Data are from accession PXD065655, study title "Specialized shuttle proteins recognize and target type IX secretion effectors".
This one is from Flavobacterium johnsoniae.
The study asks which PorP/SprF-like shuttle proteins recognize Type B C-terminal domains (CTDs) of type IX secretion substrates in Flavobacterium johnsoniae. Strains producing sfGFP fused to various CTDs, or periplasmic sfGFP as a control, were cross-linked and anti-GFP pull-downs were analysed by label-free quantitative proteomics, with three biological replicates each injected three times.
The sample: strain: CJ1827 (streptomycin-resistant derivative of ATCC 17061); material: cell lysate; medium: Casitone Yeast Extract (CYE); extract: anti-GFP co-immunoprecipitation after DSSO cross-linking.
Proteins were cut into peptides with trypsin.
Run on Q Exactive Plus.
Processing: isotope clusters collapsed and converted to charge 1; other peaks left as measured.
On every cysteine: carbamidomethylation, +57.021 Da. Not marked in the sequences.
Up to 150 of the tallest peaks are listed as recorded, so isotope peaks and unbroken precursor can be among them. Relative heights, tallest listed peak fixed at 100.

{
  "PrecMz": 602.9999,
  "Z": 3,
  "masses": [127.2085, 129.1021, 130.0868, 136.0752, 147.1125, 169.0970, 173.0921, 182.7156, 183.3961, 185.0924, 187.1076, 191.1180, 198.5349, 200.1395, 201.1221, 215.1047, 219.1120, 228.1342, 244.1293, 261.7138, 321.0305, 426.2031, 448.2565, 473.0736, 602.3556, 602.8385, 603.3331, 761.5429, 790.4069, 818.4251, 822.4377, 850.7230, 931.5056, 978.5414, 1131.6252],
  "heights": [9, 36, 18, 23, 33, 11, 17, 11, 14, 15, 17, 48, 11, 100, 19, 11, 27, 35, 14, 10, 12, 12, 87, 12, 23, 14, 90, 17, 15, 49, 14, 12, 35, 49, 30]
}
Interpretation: AFTTAALSILEDEGKIK 90%
Error: +0.2 ppm | Intensity explained: 32% | Cleavages seen: 5 of 16 | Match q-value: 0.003 | Protein match: CubicO group peptidase, beta-lactamase class C family (SAMN05444388_103454, A0A1M5LG91) | Residues: 87-103 | Protein's organism: Flavobacterium johnsoniae
Interpreted peaks: [(129.1021, "y1-18"), (130.0868, "y1-17"), (147.1125, "y1"), (191.1180, "a2"), (219.1120, "b2"), (244.1293, "internal-TAA"), (818.4251, "y7"), (822.4377, "b16-17(2+)"), (931.5056, "y8"), (1131.6252, "y10")]